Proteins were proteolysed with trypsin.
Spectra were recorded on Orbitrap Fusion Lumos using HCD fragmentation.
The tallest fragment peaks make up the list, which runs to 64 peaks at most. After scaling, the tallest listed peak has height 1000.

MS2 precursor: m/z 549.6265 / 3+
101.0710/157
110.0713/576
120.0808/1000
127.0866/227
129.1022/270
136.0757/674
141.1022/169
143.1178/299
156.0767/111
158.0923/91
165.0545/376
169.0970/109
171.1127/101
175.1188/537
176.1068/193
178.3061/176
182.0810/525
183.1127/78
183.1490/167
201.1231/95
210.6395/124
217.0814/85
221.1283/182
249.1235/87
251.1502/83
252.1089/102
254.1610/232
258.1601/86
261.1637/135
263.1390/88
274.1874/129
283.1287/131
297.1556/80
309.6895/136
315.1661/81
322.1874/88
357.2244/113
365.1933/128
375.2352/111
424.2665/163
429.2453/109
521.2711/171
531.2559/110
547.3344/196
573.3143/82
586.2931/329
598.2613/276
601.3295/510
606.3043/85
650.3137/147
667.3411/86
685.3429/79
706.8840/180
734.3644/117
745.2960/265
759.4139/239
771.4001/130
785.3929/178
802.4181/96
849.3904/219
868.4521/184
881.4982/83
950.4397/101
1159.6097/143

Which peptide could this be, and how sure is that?
1) GLPRPPPPSM(+15.99)PESLR | 99%

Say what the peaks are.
[(175.1188, "y1"), (375.2352, "y3"), (601.3295, "y5"), (171.1127, "b2"), (424.2665, "b4"), (261.1637, "b5^2"), (309.6895, "b6^2"), (158.0923, "y1-17"), (357.2244, "y3-18"), (771.4001, "y7-64"), (868.4521, "y8-64"), (1159.6097, "y11-64"), (881.4982, "b9-18"), (143.1178, "a2")]

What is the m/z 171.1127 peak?
Peak m/z 171.1127 -> b2: the first 2 residues (GL), charge 1+.